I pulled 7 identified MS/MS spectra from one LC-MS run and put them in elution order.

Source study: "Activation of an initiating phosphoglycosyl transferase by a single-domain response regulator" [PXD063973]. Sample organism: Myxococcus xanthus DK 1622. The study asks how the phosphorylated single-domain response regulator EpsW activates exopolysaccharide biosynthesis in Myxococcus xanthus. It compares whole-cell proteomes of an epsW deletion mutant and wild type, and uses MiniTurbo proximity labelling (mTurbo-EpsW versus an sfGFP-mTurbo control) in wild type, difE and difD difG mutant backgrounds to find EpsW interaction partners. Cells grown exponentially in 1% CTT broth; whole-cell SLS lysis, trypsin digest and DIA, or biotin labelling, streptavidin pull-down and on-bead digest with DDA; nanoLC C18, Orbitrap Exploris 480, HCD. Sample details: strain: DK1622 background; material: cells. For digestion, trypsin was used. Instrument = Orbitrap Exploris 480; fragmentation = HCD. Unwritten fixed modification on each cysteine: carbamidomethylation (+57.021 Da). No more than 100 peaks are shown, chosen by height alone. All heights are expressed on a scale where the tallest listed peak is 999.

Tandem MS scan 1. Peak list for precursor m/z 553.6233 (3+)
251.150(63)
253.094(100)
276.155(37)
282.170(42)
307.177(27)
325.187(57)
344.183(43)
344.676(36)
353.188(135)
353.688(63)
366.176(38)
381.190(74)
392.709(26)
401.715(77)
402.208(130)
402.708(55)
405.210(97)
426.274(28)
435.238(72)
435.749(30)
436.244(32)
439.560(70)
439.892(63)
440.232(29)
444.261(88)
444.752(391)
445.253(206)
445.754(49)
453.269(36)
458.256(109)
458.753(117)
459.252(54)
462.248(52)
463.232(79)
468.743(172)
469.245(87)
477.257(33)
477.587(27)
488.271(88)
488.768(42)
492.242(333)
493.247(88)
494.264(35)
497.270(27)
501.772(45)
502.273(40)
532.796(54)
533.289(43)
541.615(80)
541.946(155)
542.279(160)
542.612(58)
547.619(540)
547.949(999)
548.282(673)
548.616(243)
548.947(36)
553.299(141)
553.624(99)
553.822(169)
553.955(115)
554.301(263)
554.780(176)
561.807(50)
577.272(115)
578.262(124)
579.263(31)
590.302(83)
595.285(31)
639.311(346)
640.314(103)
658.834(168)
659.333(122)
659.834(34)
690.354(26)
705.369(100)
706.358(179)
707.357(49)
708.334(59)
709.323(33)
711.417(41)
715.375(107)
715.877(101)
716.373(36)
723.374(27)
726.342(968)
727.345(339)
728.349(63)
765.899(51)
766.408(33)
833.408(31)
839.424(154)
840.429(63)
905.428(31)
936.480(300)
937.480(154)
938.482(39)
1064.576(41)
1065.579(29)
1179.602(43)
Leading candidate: QTLHDKPISFSTER
Estimated confidence: confident, 99%
Assigned peaks: internal LH (251.150); internal HD (253.094); b3-H2O (325.187); b6-H2O++ (353.188); b6-H2O++ 13C (353.688); internal LHD (366.176); internal HDK (381.190); b7-H2O++ (401.715); b7-NH3++ (402.208); b7-NH3++ 13C (402.708); y3 (405.210); internal KPIS (426.274); y11+++ (439.560); y11+++ 13C (439.892); b8-H2O++ (458.256); b8-NH3++ (458.753); b8-NH3++ 13C (459.252); b4-H2O (462.248); b4-NH3 (463.232); y8++ (468.743); y8++ 13C (469.245); y4 (492.242); y4 13C (493.247); b9-H2O++ (501.772); b9-H2O++ 13C (502.273); y9++ (532.796); precursor-H2O+++ (547.619); precursor-NH3+++ (547.949); precursor-NH3+++ 13C (548.282); precursor-NH3+++ 13C2 (548.616); precursor-NH3+++ 13C3 (548.947); precursor+++ (553.624); precursor+++ 13C (553.955); b5-H2O (577.272); b5-NH3 (578.262); b5-NH3 13C (579.263); y10++ (590.302); b5 (595.285); y5 (639.311); y5 13C (640.314); y11++ (658.834); y11++ 13C (659.333); y11++ 13C2 (659.834); b6-H2O (705.369); b6-NH3 (706.358); b6-NH3 13C (707.357); y6-H2O (708.334); y6-NH3 (709.323); y12++ (715.375); y12++ 13C (715.877); y12++ 13C2 (716.373); b6 (723.374); y6 (726.342); y6 13C (727.345); y6 13C2 (728.349); y13++ (765.899); y7 (839.424); y7 13C (840.429); y8 (936.480); y8 13C (937.480); y8 13C2 (938.482); y9 (1064.576); y9 13C (1065.579); y10 (1179.602)

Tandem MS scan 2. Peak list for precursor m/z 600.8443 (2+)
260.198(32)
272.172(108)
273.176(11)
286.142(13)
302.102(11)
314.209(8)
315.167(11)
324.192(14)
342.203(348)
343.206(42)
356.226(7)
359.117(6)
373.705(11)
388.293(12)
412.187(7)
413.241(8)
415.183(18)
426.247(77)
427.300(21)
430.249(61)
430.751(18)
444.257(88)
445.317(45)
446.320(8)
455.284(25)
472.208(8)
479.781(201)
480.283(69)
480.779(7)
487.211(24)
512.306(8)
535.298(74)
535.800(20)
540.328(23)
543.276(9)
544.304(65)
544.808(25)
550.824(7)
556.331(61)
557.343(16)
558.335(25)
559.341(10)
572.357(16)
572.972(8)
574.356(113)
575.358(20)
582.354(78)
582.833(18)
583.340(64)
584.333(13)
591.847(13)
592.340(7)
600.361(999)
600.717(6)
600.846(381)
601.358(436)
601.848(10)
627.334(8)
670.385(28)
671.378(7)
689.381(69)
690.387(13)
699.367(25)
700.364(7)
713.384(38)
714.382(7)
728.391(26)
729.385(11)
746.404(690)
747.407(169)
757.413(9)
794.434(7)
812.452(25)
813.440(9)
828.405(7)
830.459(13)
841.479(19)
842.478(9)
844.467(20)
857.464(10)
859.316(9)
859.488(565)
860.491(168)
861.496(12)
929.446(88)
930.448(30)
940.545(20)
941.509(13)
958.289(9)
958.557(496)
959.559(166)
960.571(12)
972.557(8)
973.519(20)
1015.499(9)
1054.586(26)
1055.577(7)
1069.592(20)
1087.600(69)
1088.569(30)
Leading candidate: LEVLGDEGKLK
Estimated confidence: confident, 99%
Assigned peaks: y2 (260.198); internal LGD (286.142); a3 (314.209); internal EGK (315.167); b3-H2O (324.192); b3 (342.203); b3 13C (343.206); internal GDEG (359.117); y7++ (373.705); y3 (388.293); internal LGDE (415.183); y4-H2O (427.300); y8++ (430.249); y8++ 13C (430.751); y4 (445.317); y4 13C (446.320); b4 (455.284); y9++ (479.781); y9++ 13C (480.283); b5 (512.306); y10-H2O++ (535.298); y10-H2O++ 13C (535.800); y10++ (544.304); y10++ 13C (544.808); y5 (574.356); y5 13C (575.358); precursor-H2O++ (591.847); precursor++ (600.846); b6 (627.334); y6-H2O (671.378); y6 (689.381); y6 13C (690.387); y7-H2O (728.391); y7-NH3 (729.385); y7 (746.404); y7 13C (747.407); y8-H2O (841.479); y8-H2O 13C (842.478); y8 (859.488); y8 13C (860.491); y8 13C2 (861.496); y9-H2O (940.545); y9 (958.557); y9 13C (959.559); y9 13C2 (960.571); b10 (1054.586); y10-H2O (1069.592); y10 (1087.600)

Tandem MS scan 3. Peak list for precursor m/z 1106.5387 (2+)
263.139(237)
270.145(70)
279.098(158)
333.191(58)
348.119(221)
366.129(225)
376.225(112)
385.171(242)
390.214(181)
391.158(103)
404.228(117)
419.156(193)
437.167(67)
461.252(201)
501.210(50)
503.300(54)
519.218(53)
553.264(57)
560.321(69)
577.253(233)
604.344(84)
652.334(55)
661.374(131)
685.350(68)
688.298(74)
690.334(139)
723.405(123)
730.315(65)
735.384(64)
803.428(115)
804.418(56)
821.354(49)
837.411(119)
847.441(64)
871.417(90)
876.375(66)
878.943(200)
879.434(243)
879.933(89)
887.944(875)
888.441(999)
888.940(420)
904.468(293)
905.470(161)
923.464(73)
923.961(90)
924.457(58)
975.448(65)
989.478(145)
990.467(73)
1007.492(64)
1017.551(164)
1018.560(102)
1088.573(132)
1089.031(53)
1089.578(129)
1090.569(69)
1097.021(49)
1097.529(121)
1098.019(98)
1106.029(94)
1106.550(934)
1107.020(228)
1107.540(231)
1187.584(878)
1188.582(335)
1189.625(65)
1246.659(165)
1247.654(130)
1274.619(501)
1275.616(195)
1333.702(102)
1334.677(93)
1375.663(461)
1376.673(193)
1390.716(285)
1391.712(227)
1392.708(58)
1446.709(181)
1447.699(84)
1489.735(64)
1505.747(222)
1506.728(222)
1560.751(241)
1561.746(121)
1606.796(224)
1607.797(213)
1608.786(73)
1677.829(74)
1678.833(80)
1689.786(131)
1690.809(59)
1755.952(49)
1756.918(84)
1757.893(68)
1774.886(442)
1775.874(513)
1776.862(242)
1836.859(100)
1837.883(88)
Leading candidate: VYIFENATSPTGELLCNQR
Estimated confidence: confident, 99%
Assigned peaks: b2 (263.139); b3 (376.225); internal PTGE (385.171); internal FEN (391.158); internal YIFE (553.264); y4 (577.253); b5 (652.334); y5 (690.334); y6 (803.428); b7 (837.411); y8 (989.478); b9-H2O (1007.492); precursor-H2O++ (1097.529); y10 (1187.584); y10 13C (1188.582); y11 (1274.619); y11 13C (1275.616); y12 (1375.663); y12 13C (1376.673); y13 (1446.709); y14 (1560.751); y14 13C (1561.746); y15 (1689.786); y16 (1836.859)

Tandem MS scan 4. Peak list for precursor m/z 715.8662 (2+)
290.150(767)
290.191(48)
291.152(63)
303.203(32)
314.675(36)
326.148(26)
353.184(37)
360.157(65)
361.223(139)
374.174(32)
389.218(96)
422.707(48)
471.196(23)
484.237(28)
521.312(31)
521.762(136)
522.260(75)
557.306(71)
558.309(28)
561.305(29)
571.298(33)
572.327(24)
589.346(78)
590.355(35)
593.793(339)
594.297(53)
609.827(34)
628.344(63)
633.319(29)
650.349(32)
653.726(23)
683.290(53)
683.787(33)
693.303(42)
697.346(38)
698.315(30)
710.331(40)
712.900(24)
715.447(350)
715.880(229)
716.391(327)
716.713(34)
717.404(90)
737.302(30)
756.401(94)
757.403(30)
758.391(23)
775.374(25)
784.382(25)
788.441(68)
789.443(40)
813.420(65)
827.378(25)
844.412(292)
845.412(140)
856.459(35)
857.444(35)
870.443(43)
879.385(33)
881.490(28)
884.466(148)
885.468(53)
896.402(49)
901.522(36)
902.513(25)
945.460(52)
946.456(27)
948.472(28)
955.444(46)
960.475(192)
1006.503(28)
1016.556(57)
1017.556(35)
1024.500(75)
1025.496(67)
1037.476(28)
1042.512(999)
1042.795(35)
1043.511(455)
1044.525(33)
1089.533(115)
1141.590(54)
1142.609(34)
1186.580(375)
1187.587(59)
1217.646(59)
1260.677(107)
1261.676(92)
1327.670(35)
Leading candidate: AAFVPTPNNWWK
Estimated confidence: fairly confident, 90%
Assigned peaks: b3 (290.150); b3 13C (291.152); internal PNN (326.148); a4 (361.223); b4 (389.218); y6++ (422.707); y8++ (521.762); y8++ 13C (522.260); y9++ (571.298); y4 (633.319); internal PTPNNW (710.331); y6-NH3 (827.378); y6 (844.412); y6 13C (845.412); y7 (945.460); y7 13C (946.456); y8-H2O (1024.500); y8-H2O 13C (1025.496); y8 (1042.512); y8 13C (1043.511); y9 (1141.590)
Probable co-eluting peptide: NMPEFYEAFGVK (2+, m/z 716.33): y3 (303.203); y5 (521.312); y6 (650.349); y7 (813.420); y9 (1089.533); y10 (1186.580)

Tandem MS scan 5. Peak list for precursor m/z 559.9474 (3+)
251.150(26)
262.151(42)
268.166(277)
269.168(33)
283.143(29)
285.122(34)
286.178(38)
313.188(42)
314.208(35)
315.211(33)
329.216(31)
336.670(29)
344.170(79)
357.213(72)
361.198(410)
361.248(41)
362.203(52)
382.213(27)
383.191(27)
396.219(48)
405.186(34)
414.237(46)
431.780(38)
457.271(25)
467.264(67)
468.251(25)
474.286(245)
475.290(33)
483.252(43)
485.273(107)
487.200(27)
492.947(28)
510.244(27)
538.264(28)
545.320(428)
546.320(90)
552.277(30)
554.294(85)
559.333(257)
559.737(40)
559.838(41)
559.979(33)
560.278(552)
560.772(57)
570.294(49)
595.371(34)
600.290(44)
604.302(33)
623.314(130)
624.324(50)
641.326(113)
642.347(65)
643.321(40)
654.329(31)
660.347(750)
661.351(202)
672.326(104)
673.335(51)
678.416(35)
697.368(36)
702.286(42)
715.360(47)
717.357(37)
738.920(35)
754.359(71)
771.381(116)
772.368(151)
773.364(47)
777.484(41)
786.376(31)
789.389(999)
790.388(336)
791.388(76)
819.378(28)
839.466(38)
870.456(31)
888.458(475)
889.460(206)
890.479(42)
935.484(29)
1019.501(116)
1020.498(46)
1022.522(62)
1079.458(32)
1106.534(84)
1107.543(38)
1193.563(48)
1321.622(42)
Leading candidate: ATLAGASSMVEDAIWR
Estimated confidence: confident, 99%
Assigned peaks: b3-H2O (268.166); b3-H2O 13C (269.168); b3 (286.178); internal LAGA (313.188); a4 (329.216); y2-NH3 (344.170); b4 (357.213); y2 (361.198); y2 13C (362.203); b5 (414.237); b6-H2O (467.264); y3 (474.286); y3 13C (475.290); b6 (485.273); y4 (545.320); y4 13C (546.320); b7-H2O (554.294); b8-H2O (641.326); y5-NH3 (643.321); y5 (660.347); y5 13C (661.351); y6-H2O (771.381); b9-H2O (772.368); y6 (789.389); y6 13C (790.388); y6 13C2 (791.388); y7-H2O (870.456); y7 (888.458); y7 13C (889.460); y8 (1019.501); y8 13C (1020.498); y9 (1106.534); y9 13C (1107.543); y10 (1193.563); y12 (1321.622)

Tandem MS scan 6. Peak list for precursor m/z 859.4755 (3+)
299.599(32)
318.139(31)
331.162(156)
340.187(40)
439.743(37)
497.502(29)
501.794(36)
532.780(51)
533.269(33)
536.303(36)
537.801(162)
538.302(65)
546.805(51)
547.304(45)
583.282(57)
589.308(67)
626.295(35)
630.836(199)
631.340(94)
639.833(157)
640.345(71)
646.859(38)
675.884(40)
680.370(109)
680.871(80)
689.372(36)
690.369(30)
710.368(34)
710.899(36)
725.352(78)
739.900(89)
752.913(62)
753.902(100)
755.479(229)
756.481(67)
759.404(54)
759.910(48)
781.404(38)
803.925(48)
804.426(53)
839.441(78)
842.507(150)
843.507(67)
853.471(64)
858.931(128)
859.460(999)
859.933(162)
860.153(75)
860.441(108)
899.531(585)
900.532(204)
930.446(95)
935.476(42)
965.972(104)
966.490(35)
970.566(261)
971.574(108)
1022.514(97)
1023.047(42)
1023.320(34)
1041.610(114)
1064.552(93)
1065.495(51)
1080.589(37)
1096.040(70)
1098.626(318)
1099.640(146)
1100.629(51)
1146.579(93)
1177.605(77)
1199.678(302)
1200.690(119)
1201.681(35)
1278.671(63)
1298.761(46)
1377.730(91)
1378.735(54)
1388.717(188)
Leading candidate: GEPEGRVPLELTVTGAAGSPLTVLGR
Estimated confidence: fairly confident, 90%
Assigned peaks: internal PLE (340.187); b10++ (532.780); b11++ (589.308); b6 (626.295); b12-H2O++ (630.836); b12-H2O++ 13C (631.340); b12++ (639.833); b13-H2O++ (680.370); b13-H2O++ 13C (680.871); b13++ (689.372); b7 (725.352); b14++ (739.900); y7 (755.479); y7 13C (756.481); b15-H2O++ (759.404); b15-H2O++ 13C (759.910); b16++ (803.925); b16++ 13C (804.426); b17++ (839.441); y8 (842.507); y8 13C (843.507); precursor-H2O+++ (853.471); y9 (899.531); y9 13C (900.532); b9 (935.476); y10 (970.566); y10 13C (971.574); y11 (1041.610); b10 (1064.552); y12 (1098.626); b11 (1177.605); y13 (1199.678); y13 13C (1200.690); b12 (1278.671); y14 (1298.761); b13 (1377.730); b13 13C (1378.735)

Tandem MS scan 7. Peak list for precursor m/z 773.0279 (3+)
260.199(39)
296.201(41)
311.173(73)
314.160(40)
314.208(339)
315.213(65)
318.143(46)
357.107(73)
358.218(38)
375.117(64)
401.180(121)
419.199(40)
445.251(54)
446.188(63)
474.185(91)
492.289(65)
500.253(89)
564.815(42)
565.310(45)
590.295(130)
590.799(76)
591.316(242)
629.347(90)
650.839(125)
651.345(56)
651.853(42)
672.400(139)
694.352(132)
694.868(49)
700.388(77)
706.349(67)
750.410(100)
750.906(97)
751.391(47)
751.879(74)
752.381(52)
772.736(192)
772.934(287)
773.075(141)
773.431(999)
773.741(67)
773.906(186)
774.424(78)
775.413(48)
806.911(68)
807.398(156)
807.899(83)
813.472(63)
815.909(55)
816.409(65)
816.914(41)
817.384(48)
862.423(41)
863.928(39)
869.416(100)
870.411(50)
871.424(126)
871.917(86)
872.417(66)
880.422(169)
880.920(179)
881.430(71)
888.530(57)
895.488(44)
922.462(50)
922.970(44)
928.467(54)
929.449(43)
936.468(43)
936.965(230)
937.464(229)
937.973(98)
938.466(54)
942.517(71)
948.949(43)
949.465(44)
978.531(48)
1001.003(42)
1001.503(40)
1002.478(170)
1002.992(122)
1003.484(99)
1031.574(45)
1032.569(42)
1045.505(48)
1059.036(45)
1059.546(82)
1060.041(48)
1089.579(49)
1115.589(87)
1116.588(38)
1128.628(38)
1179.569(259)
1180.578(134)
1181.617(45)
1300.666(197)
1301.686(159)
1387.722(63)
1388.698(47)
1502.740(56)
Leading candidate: DDSGVFPGYTVPNVYDPM[Oxidation]ISK
Estimated confidence: fairly confident, 90%
Assigned peaks: b4-H2O (357.107); b4 (375.117); a5 (446.188); b5 (474.185); y10++ (590.295); y10++ 13C (590.799); y5 (591.316); y6 (706.349); y7 (869.416); y16++ (922.462); y16++ 13C (922.970); y10 (1179.569); y10 13C (1180.578)
Probable co-eluting peptide: SLLMLEQDSPNFELAHTMLK (3+, m/z 773.06): y2 (260.199); b3 (314.208); b4 (445.251); y4 (492.289); y5 (629.347); y6 (700.388); y7 (813.472); y8 (942.517); y9 (1089.579); y13 (1502.740)